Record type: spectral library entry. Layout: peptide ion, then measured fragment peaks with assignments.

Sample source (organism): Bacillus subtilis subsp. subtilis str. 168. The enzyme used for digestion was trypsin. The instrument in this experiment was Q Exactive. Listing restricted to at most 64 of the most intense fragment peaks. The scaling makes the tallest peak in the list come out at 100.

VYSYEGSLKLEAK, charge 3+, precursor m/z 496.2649
102.055 5 imm(E)
104.017 15
110.072 5
120.081 14
129.066 5
129.102 24 y1-H2O
130.087 11 y1-NH3
134.993 4
136.076 75 imm(Y)
147.113 20 y1
150.988 5
157.134 8
158.092 10
175.119 4
182.961 27
185.128 6
186.087 9
192.069 12
197.128 5
201.123 4 y2-NH3
218.150 13 y2
221.128 4
223.108 34
224.042 14
228.134 7
233.164 5
235.145 27 a2
239.139 6
244.165 4
251.103 11
256.013 100
260.197 7
292.212 5
347.230 5
369.249 13
427.292 10
434.263 7
469.323 6
477.269 11
482.334 20
521.295 13
525.375 5
540.375 6
553.372 94
578.316 55
598.836 7
611.414 51
616.375 5
632.369 6
649.353 35
666.459 28
724.495 7
729.343 8
746.369 22
763.397 45
780.497 10
845.512 11 y8
930.492 4
974.547 6
974.557 10 y9
1097.595 7
1137.615 9 y10
1224.644 16 y11
1387.707 7 y12
Posterior probability: 99%

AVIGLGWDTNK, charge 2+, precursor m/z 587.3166
104.017 46
106.033 10
120.081 11
129.103 13 y1-H2O
130.086 4 y1-NH3
143.118 100 a2
147.113 8 y1
157.097 19
159.092 4 imm(W)
171.113 83 b2
173.010 5
175.119 3
183.113 8
185.166 32 internal-VI-CO
190.036 25
192.070 18
200.140 4
208.046 7
211.314 10
213.161 28 internal-VI
224.041 8
226.058 13
226.118 5
228.135 39 internal-GLG
239.175 11
242.112 4
242.150 6
244.107 3 internal-GW
261.157 9 y2
284.197 10 b3
292.067 3
298.173 6
299.208 14
304.161 13
313.224 7 a4
327.204 7
341.219 19 b4
355.198 5
359.134 4 internal-GWD
360.177 4
362.205 20 y3
365.219 3
408.200 24
454.265 9
477.233 14 y4
481.733 6
529.246 4
589.294 8
663.313 7 y5
713.455 12
714.465 15
715.470 16
716.461 4
718.341 6
720.333 54 y6
815.392 29
833.417 16 y7
845.500 4
846.505 13
890.439 87 y8
945.566 4
962.456 10
1003.517 28 y9
1073.625 5
Posterior probability: 99%

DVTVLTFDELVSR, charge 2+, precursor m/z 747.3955
104.053 14
120.081 22 imm(F)
129.103 6
136.076 11
167.082 28
173.129 27 internal-VT-CO
183.113 7 internal-VT-H2O
183.149 8
184.108 19
185.165 5
186.088 6
187.108 48 a2
187.143 4 internal-LT-CO
196.060 4
199.108 13
199.181 4
201.124 20 internal-VT
203.085 4
204.134 5
211.144 13
212.103 64
215.103 38 b2
215.138 6 internal-LT
227.103 47
227.175 4
233.164 4
235.108 4 internal-FD-CO
245.130 5
247.159 6
262.151 16 y2
263.101 10 internal-FD
298.141 84 b3-H2O
298.176 5
314.208 4 internal-TVL
316.151 48 b3
317.122 4
324.230 11
332.198 6
340.188 20
361.221 4 y3
394.143 5
397.208 51 b4-H2O
411.264 5
415.218 13 b4
421.182 7
438.202 4
461.237 5
471.299 4
474.301 5 y4
510.289 4 b5-H2O
535.232 4
574.319 9
603.350 18 y5
687.408 5
834.471 15
865.443 35 y7
876.465 8
966.490 98 y8
989.552 7
1061.570 6 y9-H2O
1079.574 100 y9
1178.642 20 y10
1182.517 6
1279.685 18 y11
Posterior probability: 99%

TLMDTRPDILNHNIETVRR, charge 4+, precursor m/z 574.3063
101.071 9
104.053 2 imm(M)
110.072 20 imm(H)
112.087 2 imm(R-NH3)
120.081 2
129.066 1
129.102 3
130.086 2
136.076 7
142.122 4
143.118 6
147.113 2
157.133 1
169.134 4
175.119 14 y1
179.093 3
185.165 1
187.144 100 a2
197.129 1 b2-H2O
201.123 6 internal-TV
203.103 3 internal-ET-CO
207.088 5
210.026 2
215.139 16 b2
216.098 2
217.137 1
223.108 2
229.118 1 internal-DI
231.098 1 internal-ET
241.129 2
252.110 1 internal-NH
266.173 2 y4++
444.255 1 y7++
470.238 3 internal-DTRP
524.263 1
569.810 2 y9++
594.299 1
606.350 2
660.384 1 y5
682.895 3 y11++
683.389 2
716.304 2
749.381 1
773.462 1 y6
777.374 6
810.448 1
829.390 1
870.483 1 y7-NH3
887.497 1 y7
916.508 1
931.421 1
983.454 20
1024.559 2 y8
1056.508 3
1307.603 2
1335.633 2
1491.717 4
1576.853 8 y13
1817.977 3
1834.005 48 y15
1949.038 9 y16
2063.054 8 y17-NH3
2080.072 48 y17
2193.159 7 y18
Posterior probability: 99%

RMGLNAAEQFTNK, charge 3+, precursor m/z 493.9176
101.071 12 imm(Q)
102.056 22 imm(E)
110.072 29
119.564 7
120.081 40 imm(F)
129.066 13
129.102 100 y1-H2O
130.087 28 y1-NH3
133.061 31
136.076 37
143.082 6 internal-AA
147.113 46 y1
159.112 15
173.093 8 y3-NH3++
173.129 10
190.261 6
201.089 7 internal-AE
201.123 12
210.895 59
212.103 14
213.244 6
216.098 8 internal-TN
226.081 9
226.119 20
226.923 6
240.099 17
244.093 34
244.129 17 y2-NH3
250.119 32
261.157 19 y2
282.184 8
308.197 7
345.172 20 b3
362.204 35 y3
367.201 9
430.254 7
456.410 7
458.255 24 b4
509.274 15 y4
521.201 11
572.299 88 b5
615.338 35 a6
620.305 19 y5-NH3
637.334 13 y5
643.335 51 b6
644.326 11
657.357 28
686.377 8 a7
714.369 19 b7
744.462 14
745.438 8
748.364 8 y6-H2O
766.373 22 y6
794.412 12
837.398 13
1106.581 8
Posterior probability: 99%